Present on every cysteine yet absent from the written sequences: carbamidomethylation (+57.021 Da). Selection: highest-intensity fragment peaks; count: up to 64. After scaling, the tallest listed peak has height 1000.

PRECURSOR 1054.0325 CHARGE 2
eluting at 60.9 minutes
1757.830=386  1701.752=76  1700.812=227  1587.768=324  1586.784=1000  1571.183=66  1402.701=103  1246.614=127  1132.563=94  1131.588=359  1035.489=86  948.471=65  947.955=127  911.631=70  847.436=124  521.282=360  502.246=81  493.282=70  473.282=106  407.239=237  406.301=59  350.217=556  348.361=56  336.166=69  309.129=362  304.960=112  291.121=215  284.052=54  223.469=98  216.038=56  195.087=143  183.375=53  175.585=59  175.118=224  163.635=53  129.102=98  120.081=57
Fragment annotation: y1 +R (175.118), y5 (473.282), y8 +STW (847.436), y11 +NAV (1131.588), y12 +D (1246.614), y14 +GV (1402.701), y16 +PS (1586.784), y17 +N (1700.812), y18 +G (1757.830), y19^2+ +H (947.955), b3 +VIH (350.217), b4 +G (407.239), b5 +N (521.282), a5 (493.282), internal HG (195.087), internal HGN (309.129)
Likeliest peptide: VIHGNPSGVDNAVSTWGGALR [0.99]
PTMs: none | Calculated monoisotopic mass: 2106.0606 Da | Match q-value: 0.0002 | Protein match: Mevalonate kinase (Mvk, Q9R008) | Protein positions: 195-215 | Stretches of unproven order: V1-I2, P6-S7, G8-V9, N11-V13, S14-W16, G17-L20

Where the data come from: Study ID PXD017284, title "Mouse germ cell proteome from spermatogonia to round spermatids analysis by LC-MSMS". Organism: Mus musculus. Sample conditions: material: male germ cells; fraction: fraction 4. Proteins were proteolysed with trypsin. Instrument = Q Exactive HF; fragmentation = HCD.